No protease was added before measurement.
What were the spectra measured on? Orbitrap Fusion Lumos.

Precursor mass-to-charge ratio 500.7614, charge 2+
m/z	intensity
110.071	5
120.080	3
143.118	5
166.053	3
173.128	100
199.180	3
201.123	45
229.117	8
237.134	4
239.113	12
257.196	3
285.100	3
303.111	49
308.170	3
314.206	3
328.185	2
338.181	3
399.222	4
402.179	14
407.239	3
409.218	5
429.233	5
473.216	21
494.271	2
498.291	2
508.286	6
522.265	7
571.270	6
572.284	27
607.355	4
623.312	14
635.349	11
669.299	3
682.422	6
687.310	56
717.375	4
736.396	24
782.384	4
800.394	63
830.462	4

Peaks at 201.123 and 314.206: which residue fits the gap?
The separation is 113.083, consistent with leucine or isoleucine (L/I) at residue mass 113.084.

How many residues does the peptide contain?
9 residues long.

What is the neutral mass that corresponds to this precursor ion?
(m/z − 1.00728) × 2 = 999.508 Da.

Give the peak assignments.
y1 +M(+15.99) at 166.05; y2 +H at 303.11; y3 +V at 402.18; y4 +A at 473.22; y5 +V at 572.28; y6 +D at 687.31; y7 +L at 800.39; b2 +SL at 201.12; b3 +L at 314.21; b4 +D at 429.23; y2-CH4SO at 239.11; y2-H2O at 285.10; y3-CH4SO at 338.18; y4-CH4SO at 409.22; y5-CH4SO at 508.29; y6-CH4SO at 623.31; y6-H2O at 669.30; y7-CH4SO at 736.40; y7-H2O at 782.38; a2 at 173.13; internal LD at 229.12; internal VH at 237.13; internal AVH at 308.17; internal LDV at 328.19; internal LDVA at 399.22; internal VAVH at 407.24; immonium H at 110.07

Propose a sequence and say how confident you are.
SLLDVAVHM(+15.99)
How sure: 99%

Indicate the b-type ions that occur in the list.
b2, b3 and b4.

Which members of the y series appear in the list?
y1, y2, y3, y4, y5, y6 and y7.